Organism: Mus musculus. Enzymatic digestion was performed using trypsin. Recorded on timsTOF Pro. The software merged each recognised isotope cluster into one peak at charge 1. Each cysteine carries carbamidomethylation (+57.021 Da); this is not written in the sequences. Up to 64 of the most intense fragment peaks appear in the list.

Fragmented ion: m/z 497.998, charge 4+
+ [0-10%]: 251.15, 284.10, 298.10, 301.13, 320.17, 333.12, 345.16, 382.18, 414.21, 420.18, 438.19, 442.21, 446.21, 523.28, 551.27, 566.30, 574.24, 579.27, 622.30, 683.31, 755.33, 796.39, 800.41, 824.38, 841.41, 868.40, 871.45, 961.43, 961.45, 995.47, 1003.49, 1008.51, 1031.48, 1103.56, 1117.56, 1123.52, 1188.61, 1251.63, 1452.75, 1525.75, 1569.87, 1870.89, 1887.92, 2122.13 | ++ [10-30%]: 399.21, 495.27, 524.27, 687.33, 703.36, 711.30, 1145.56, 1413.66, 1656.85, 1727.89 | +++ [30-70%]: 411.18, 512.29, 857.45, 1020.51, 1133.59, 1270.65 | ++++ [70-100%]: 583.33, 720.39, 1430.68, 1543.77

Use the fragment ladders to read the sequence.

For the precursor at m/z 497.998 in charge state 4+, the neutral mass is 1987.963 Da.

y series, C-terminal residue first, counted from water plus a proton (19.018):
y 399.21: +380.19 = an unresolved gap
y 512.29: +113.08 = L/I
y 583.33: +71.04 = A
y 720.39: +137.06 = H
y 857.45: +137.06 = H
y 1020.51: +163.06 = Y
y 1133.59: +113.08 = L/I
y 1270.65: +137.06 = H
y 1430.68: +160.03 = C(+57.02)
y 1543.77: +113.09 = L/I
y 1656.85: +113.08 = L/I
y 1727.89: +71.04 = A
y 1887.92: +160.03 = C(+57.02)
Last y ion to whole peptide (MH+): 101.05 = T

Reading from the N-terminal end, the b series starts at a proton (1.007):
b 333.12: +332.11 = an unresolved gap
b 446.21: +113.09 = L/I

Combined: TCALLCHLYHHAL(380.19 Da). These steps give only the mass of each gap. Leu and Ile weigh the same, so both are written L.

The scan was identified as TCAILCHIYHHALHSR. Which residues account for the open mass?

HSR accounts for the 380.19 gap (calc. 380.192).
The peptide's calculated mass is 1987.962 Da.

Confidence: 0.99
Fragment assignments: 583.33 is y(5) | 1543.77 is y(12) | 720.39 is y(6) | 1430.68 is y(11) | 1270.65 is y(10) | 1133.59 is y(9) | 857.45 is y(7) | 1020.51 is y(8) | 512.29 is y(4) | 411.18 is int(LCH) | 1727.89 is y(14) | 1656.85 is y(13) | 495.27 is y(4)-NH3 | 1413.66 is y(11)-NH3 | 399.21 is y(3) | 524.27 is int(ILCH) | 703.36 is y(6)-NH3 | 298.10 is int(CH) | 1887.92 is y(15) | 333.12 is b(3) | 345.16 is int(CAI) | 382.18 is y(3)-NH3 | 566.30 is y(5)-NH3 | 574.24 is int(CHIY) | 1870.89 is y(15)-NH3 | 414.21 is int(HIY) | 251.15 is int(HI) | 446.21 is b(4) | 301.13 is int(YH) | 551.27 is int(HIYH) | 1525.75 is y(12)-H2O | 1003.49 is y(8)-NH3 | 438.19 is int(YHH)